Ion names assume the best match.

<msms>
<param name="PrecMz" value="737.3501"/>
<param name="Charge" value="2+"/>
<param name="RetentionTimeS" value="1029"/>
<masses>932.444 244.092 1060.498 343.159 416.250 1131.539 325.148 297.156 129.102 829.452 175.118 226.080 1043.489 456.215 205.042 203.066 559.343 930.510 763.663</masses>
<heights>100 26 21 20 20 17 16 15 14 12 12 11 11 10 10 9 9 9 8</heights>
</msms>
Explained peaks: y1+ at 175.118; y9+ at 932.444; y10+ at 1060.498; y11+ at 1131.539; b2+ at 244.092; b3+ at 343.159; b2-H2O+ at 226.080; b3-H2O+ at 325.148; int(AQP) at 297.156
Best match: ENVAQPENSVGSSR (strong, 90%)
Mods: none; Molecular formula: C58H96N20O25; Bond coverage: 5 of 13; Measured neutral mass: 1472.686 Da

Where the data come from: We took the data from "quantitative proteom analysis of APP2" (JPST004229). The sample was obtained from Arabidopsis thaliana. Cleavage enzyme: trypsin. Spectra were recorded on Orbitrap Exploris 480 using HCD fragmentation.